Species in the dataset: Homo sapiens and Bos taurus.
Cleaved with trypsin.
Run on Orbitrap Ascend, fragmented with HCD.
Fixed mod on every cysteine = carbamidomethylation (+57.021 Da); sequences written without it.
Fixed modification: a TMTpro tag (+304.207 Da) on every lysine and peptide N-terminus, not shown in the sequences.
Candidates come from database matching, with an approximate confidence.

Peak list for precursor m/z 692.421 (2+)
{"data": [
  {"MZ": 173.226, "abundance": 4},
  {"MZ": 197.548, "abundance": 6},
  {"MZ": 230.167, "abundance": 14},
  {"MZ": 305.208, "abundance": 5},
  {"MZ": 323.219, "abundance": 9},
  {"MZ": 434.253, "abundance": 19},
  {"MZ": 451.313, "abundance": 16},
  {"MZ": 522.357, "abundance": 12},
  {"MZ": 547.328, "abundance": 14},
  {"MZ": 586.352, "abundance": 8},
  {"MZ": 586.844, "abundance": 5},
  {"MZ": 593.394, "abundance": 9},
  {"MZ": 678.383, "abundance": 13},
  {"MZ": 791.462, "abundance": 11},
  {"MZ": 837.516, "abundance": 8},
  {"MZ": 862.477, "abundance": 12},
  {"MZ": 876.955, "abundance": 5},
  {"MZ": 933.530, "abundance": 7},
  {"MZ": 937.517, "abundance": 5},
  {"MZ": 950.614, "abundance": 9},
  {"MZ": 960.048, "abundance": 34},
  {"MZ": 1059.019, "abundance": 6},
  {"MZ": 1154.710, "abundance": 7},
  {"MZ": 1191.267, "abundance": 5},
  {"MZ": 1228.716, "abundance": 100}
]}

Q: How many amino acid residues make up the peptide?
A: It has 7 residues.

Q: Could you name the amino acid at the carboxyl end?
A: Residue: lysine (K).

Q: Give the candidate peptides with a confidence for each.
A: EIMLAAK
How sure: firm, 99%
Could also be: none in contention

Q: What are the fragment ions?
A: 451.313 y1, 522.357 y2, 593.394 y3, 837.516 y5, 950.614 y6, 434.253 b1, 678.383 b3, 791.462 b4, 933.530 b6

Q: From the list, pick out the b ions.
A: b1, b3, b4 and b6.